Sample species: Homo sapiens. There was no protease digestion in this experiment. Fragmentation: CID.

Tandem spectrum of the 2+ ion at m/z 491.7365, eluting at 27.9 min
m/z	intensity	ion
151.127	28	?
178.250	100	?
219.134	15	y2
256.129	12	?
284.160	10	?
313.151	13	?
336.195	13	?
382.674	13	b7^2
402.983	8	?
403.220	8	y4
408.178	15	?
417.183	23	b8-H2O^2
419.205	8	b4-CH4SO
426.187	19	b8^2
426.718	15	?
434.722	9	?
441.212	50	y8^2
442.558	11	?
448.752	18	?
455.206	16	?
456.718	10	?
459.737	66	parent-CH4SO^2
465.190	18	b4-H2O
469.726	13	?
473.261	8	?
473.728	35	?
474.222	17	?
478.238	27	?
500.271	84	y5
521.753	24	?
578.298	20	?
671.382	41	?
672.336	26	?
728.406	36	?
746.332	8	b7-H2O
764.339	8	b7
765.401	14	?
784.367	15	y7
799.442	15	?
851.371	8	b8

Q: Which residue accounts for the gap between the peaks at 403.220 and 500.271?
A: The gap is 97.051, which matches proline (P), residue mass 97.053.

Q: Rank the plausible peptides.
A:
1) TPM[+15.9949]HPPSSL - near certain
Likely co-fragmented peptide: SPAGPGRAASL [z=2] - b3 256.13, b4 313.15, y7 671.38, y8 728.41, b9 765.40, y9 799.44